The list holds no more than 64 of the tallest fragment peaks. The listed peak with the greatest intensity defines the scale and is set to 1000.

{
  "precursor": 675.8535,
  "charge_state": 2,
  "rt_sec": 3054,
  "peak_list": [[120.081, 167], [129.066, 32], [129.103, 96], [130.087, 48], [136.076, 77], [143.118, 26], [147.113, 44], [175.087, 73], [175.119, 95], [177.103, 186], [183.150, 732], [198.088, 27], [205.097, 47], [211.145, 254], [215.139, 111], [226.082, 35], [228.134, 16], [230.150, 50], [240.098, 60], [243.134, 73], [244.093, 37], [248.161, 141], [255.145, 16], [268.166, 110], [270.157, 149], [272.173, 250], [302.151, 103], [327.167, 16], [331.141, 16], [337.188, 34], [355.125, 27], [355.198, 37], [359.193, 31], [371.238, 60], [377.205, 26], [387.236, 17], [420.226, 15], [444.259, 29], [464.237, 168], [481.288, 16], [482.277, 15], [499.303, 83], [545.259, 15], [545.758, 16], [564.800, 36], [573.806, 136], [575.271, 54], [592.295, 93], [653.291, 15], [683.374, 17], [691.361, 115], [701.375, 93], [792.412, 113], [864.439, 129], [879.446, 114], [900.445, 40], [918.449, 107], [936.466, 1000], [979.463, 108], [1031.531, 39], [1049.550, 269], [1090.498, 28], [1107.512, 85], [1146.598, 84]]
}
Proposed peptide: GFPLGSTVQSETK
Assignment confidence: strong, 90%
Modifications: none; Molecular formula: C59H95N15O21; Bonds covered: 11 of 12; Neutral mass: 1349.692 Da
Peak labels: 120.08 = imm. F | 129.10 = y1-H2O | 130.09 = y1-NH3 | 147.11 = y1 | 177.10 = a2 | 183.15 = internal-PL-CO | 205.10 = b2 | 211.15 = internal-PL | 228.13 = internal-VQ | 230.15 = y2-H2O | 248.16 = y2 | 268.17 = internal-PLG | 302.15 = b3 | 355.20 = internal-PLGS | 359.19 = y3-H2O | 377.21 = y3 | 464.24 = y4 | 564.80 = y11-H2O++ | 573.81 = y11++ | 575.27 = y5-NH3 | 592.30 = y5 | 691.36 = y6 | 792.41 = y7 | 879.45 = y8 | 918.45 = y9-H2O | 936.47 = y9 | 1031.53 = y10-H2O | 1049.55 = y10 | 1146.60 = y11

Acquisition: The analysed material came from Homo sapiens. Spectra were acquired by HCD fragmentation.